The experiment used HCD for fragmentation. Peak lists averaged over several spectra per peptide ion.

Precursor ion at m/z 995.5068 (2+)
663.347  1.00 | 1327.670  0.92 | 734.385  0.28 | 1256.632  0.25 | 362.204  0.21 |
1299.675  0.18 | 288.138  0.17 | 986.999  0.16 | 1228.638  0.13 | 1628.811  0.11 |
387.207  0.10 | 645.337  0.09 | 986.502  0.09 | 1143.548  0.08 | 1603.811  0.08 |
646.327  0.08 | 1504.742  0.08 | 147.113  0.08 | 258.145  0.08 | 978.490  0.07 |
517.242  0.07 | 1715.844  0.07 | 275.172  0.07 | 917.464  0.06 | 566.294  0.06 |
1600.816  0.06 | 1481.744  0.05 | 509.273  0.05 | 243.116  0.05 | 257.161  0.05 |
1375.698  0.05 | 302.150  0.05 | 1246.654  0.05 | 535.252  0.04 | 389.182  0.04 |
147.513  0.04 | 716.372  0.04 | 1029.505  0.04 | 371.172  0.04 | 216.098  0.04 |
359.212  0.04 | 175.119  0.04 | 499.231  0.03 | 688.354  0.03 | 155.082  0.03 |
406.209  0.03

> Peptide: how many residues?
18 residues long.

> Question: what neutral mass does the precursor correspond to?
The value is 1988.999 Da, the product of (m/z − 1.00728) and 2.

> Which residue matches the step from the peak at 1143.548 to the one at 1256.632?
The distance between the peaks is 113.084, which fits the residue mass of leucine or isoleucine (L/I), 113.084.

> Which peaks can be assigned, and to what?
147.113 = y1, 275.172 = y2, 362.204 = y3, 509.273 = y4, 566.294 = y5, 663.347 = y6, 734.385 = y7, 1246.654 = y11, 1375.698 = y12, 688.354 = y12^2, 1504.742 = y13, 1603.811 = y14, 917.464 = y16^2, 288.138 = b3, 387.207 = b4, 1029.505 = b9, 1143.548 = b10, 1256.632 = b11, 1327.670 = b12, 1481.744 = b14, 1628.811 = b15, 1715.844 = b16, 257.161 = y2-H2O, 258.145 = y2-NH3, 645.337 = y6-H2O, 646.327 = y6-NH3, 716.372 = y7-H2O, 1228.638 = y11-H2O, 359.212 = a4, 1299.675 = a12, 1600.816 = a15, 986.502 = parent-H2O^2, 986.999 = parent-NH3^2, 155.082 = internal-PG, 216.098 = internal-SQ, 302.150 = internal-PGF, 389.182 = internal-PGFS, 517.242 = internal-PGFSQ

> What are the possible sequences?
GVMVVEERENIAPGFSQK
Posterior probability: 99%
Lower-ranked matches: none close

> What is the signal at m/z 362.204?
m/z 362.204 is identified as y3, representing the last 3 residues (SQK), charge 1+.

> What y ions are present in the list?
y1, y2, y3, y4, y5, y6, y7, y11, y12, y13, y14 and y16.

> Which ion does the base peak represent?
The ion y6 accounts for m/z 663.347: the last 6 residues (PGFSQK), charge 1+.

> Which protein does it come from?
Iron uptake system component EfeO (efeO, P0AB24), residues 72 to 89.